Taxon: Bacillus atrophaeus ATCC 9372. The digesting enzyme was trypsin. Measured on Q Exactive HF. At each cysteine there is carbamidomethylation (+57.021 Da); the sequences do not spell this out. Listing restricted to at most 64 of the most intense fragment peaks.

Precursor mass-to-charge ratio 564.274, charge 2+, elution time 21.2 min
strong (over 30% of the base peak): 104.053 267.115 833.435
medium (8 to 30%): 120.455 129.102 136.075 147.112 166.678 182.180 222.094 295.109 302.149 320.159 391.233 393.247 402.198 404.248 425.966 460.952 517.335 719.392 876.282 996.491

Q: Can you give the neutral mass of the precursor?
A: Take the m/z, subtract 1.00728, multiply what remains by 2, and you get 1126.533 Da.

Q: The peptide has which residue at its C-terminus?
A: It is lysine (K).

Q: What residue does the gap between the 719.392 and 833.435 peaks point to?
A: Subtraction gives 114.043, which matches the residue mass of asparagine (N) (114.043).

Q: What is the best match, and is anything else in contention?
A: MYNSDIKEK [99%]

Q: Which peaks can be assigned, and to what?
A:
| m/z | ion |
|---|---|
| 147.112 | y1 |
| 404.248 | y3 |
| 517.335 | y4 |
| 719.392 | y6 |
| 833.435 | y7 |
| 996.491 | y8 |
| 295.109 | b2 |
| 129.102 | y1-H2O |
| 267.115 | a2 |
| 104.053 | M immonium |
| 136.075 | Y immonium |

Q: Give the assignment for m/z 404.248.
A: That peak, m/z 404.248, is y3: the last 3 residues (KEK), charge 1+.

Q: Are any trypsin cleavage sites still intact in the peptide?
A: missed=1; after K7.